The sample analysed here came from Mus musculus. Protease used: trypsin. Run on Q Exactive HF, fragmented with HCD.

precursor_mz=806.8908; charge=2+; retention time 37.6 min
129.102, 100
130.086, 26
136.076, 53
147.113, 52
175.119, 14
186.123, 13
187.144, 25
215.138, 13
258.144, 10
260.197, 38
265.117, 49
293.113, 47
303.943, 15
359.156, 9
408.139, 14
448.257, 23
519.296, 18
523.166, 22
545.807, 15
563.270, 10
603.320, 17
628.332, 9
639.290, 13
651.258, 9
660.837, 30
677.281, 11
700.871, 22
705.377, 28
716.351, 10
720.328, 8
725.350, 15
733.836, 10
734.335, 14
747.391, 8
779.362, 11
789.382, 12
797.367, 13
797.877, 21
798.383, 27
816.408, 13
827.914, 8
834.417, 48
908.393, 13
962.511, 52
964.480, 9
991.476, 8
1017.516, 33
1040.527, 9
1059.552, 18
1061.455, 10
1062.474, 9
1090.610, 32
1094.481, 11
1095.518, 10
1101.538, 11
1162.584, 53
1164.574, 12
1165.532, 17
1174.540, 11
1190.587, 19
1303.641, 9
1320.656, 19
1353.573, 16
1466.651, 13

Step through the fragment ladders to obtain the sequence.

A neutral mass of 1611.767 Da follows from the precursor at m/z 806.8908 with charge 2+.

y ladder, read from the C-terminal end, beginning with water plus a proton (19.018):
y1 147.113: +128.095 = K
y2 260.197: +113.084 = L/I
y4 448.257: +188.060 = a gap (could be G + M, or S + T, in either order)
y5 519.296: +71.039 = A
y6 705.377: +186.081 = W
y7 834.417: +129.040 = E
y8 962.511: +128.094 = K
y9 1090.610: +128.099 = K
y11 1320.656: +230.046 = maybe D + D
MH+ minus the last y ion: 292.12 = a gap (could be E + Y, in either order)

The b series goes from the N-terminus, and its starting value is a proton (1.007):
b2 293.113: +292.106 = a gap (could be E + Y, in either order)
b3 408.139: +115.026 = D
b4 523.166: +115.027 = D
b5 651.258: +128.092 = K
b6 779.362: +128.104 = K
b7 908.393: +129.031 = E
b8 1094.481: +186.088 = W
b9 1165.532: +71.051 = A

Together the steps give <gap 292.106>DDKKEWA<gap 188.060>LK, with each open stretch written as its mass. Each L may be isoleucine.

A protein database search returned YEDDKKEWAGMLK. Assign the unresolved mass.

The gap of 292.106 is YE, calculated 292.106.
The gap of 188.060 is GM, calculated 188.062.
Calculated mass 1611.760 Da; observed 1611.767 Da.

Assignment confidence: 99%
Fragment matches:
mz,ion
129.102,y1-H2O+
136.076,Y immonium
962.511,y8+
147.113,y1+
265.117,a2+
834.417,y7+
293.113,b2+
260.197,y2+
1090.610,y9+
660.837,y11++
705.377,y6+
798.383,parent-NH3++
130.086,y1-NH3+
448.257,y4+
523.166,b4+
797.877,parent-H2O++
1320.656,y11+
519.296,y5+
603.320,y10++
1165.532,b9+
1353.573,b11+
545.807,y9++
725.350,y12++
408.139,b3+
734.335,b12++ 13C
908.393,b7+
816.408,y7-H2O+
1466.651,b12+
1094.481,b8+
677.281,b11++
779.362,b6+
733.836,b12++
258.144,internal-KE
716.351,y12-H2O++
1303.641,y11-NH3+
359.156,internal-DDK
651.258,b5+